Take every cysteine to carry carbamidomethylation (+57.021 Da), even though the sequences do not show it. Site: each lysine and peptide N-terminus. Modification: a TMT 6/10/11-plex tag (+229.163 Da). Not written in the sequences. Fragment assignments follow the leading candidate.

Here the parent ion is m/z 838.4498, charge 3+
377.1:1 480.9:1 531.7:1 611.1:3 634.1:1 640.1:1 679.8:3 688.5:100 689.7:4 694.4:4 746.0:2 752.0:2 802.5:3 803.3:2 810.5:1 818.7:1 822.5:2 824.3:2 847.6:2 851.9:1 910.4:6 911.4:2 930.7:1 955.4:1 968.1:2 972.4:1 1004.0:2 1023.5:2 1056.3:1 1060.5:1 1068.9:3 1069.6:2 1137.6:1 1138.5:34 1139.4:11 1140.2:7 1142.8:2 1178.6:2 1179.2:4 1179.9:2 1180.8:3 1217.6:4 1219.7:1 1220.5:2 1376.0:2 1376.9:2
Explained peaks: 688.5: y8²⁺; 694.4: b4; 746.0: y9²⁺; 802.5: y10²⁺; 847.6: y3; 910.4: b6; 911.4: b6 isotope; 1023.5: b7; 1138.5: b8; 1139.4: b8 isotope; 1217.6: b9-H2O; 1376.0: y8; 1376.9: y8 isotope
Peptide matches: {"FMADTDLDPGCTLNKK": "99%"}
Monoisotopic mass: 2512.3274 Da; Intensity explained: 72%; Bond coverage: 5 of 15; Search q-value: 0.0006; Source protein: Threonine--tRNA ligase 1, cytoplasmic (Tars1, Q9D0R2); Location: 645-660; Taxon: Mus musculus; Residues the ladder does not order: F1-D4, T5-D6, P9-L13, N14-K16

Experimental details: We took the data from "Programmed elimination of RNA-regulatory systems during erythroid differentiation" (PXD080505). Species listed for the study: Homo sapiens and Mus musculus. Sample conditions: material: sorted blood reticulocytes; method: TMT multiplexed, SPS-MS3 with FAIMS; fraction: BPRP fraction 10. Cleavage enzyme: trypsin. Fragmented by CID. Fragment m/z values are accurate only to about 0.5.